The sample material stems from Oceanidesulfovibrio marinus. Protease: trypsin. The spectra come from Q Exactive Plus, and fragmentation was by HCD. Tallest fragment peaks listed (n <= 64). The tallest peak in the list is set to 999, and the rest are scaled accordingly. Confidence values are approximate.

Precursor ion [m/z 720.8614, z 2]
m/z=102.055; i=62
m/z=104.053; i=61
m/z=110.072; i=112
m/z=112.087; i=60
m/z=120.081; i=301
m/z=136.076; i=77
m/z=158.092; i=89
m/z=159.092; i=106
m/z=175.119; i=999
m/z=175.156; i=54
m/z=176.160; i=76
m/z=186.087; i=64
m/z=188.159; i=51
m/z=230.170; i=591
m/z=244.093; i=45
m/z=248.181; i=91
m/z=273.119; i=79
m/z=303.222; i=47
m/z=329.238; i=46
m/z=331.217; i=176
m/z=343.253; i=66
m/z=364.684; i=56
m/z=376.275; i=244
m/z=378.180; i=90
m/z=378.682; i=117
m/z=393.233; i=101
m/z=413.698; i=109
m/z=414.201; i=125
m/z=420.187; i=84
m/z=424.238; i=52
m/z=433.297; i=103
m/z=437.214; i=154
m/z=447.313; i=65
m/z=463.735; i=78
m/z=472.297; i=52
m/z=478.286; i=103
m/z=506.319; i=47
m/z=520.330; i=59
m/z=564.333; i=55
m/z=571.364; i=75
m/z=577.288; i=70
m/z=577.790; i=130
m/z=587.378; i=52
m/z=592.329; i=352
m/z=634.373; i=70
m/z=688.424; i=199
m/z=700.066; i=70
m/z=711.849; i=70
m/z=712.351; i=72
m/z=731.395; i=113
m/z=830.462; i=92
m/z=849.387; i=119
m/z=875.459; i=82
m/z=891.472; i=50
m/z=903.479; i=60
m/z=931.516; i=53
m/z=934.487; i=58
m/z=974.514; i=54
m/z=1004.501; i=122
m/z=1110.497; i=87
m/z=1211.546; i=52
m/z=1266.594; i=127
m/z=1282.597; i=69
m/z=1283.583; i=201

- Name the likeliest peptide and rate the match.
  (+229.16)-TFNPWEFDR
Match probability: 99%
Also possible: none

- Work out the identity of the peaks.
  175.119 [y1], 437.214 [y3], 849.387 [y6], 1110.497 [y8], 331.217 [b1], 478.286 [b2], 592.329 [b3], 875.459 [b5], 1004.501 [b6], 1266.594 [b8], 158.092 [y1-NH3], 273.119 [y2-NH3], 420.187 [y3-NH3], 303.222 [a1], 564.333 [a3], 711.849 [p-H2O 2+], 712.351 [p-NH3 2+], 102.055 [imm(E)], 112.087 [imm(R-NH3)], 120.081 [imm(F)], 159.092 [imm(W)], 230.170 [cleaved tag]

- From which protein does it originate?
  Alpha-1,4 glucan phosphorylase (DQK91_00720, A0A6P1ZKK9), residues 194 to 202.

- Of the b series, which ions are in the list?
  b1, b2, b3, b5, b6 and b8.

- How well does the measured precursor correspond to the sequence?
  That is an error of +3.2 ppm, since the calculated m/z is 720.8591.